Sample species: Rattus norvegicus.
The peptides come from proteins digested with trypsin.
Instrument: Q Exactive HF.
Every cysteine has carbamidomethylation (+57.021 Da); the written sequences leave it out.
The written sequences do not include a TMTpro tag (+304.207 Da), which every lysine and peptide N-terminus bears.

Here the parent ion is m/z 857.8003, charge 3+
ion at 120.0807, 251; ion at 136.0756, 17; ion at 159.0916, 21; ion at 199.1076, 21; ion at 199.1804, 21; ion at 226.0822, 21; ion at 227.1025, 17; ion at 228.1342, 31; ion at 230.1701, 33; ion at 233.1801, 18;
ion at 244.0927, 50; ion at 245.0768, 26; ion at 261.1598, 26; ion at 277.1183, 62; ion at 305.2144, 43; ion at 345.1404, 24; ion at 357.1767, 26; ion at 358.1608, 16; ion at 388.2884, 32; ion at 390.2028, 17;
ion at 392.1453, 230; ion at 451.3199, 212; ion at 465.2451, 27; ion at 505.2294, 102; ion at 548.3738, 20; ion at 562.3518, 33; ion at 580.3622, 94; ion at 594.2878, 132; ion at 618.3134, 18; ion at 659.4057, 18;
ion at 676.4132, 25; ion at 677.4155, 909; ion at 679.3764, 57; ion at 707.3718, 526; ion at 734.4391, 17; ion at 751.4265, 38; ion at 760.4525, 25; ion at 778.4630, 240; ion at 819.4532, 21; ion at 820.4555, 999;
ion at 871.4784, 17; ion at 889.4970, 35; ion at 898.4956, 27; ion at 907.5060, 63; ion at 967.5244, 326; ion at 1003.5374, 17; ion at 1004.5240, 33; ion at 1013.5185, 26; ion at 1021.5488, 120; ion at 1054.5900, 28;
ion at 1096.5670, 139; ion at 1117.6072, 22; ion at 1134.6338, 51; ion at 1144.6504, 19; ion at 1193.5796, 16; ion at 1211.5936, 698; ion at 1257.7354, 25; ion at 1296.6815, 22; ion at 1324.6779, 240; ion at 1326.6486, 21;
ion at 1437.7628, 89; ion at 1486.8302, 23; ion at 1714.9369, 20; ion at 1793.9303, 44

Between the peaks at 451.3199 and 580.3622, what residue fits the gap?
The distance between the peaks is 129.0423, which fits the residue mass of glutamate (E), 129.0426.

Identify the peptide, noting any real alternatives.
CEILFEDLLLNETPEK (prob. 99%)

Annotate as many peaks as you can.
120.08 imm. F | 199.11 internal TP | 226.08 internal NE-H2O | 227.10 internal PE | 228.13 internal LN | 244.09 internal NE | 245.08 internal ED | 261.16 internal LF | 277.12 internal FE | 305.21 intact tag | 345.14 internal NET | 357.18 internal LNE | 358.16 internal EDL | 390.20 internal LFE | 392.15 internal FED | 451.32 y1 | 465.25 b1 | 505.23 internal LFED | 562.35 y2-H2O | 580.36 y2 | 594.29 b2 | 659.41 y3-H2O | 677.42 y3 | 679.38 a3 | 707.37 b3 | 760.45 y4-H2O | 778.46 y4 | 820.46 b4 | 889.50 y5-H2O | 907.51 y5 | 967.52 b5 | 1003.54 y6-H2O | 1004.52 y6-NH3 | 1021.55 y6 | 1096.57 b6 | 1117.61 y7-NH3 | 1134.63 y7 | 1193.58 b7-H2O | 1211.59 b7 | 1296.68 a8 | 1324.68 b8 | 1437.76 b9 | 1793.93 b12

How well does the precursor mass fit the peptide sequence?
Referenced to the computed m/z of 857.8006, the error is -0.3 ppm.

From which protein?
Protein odr-4 homolog (Odr4, A0A8I6AVP7), residues 316 to 331.

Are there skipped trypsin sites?
No.

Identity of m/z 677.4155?
The peak at m/z 677.4155 belongs to y3, i.e. the last 3 residues (PEK), charge 1+.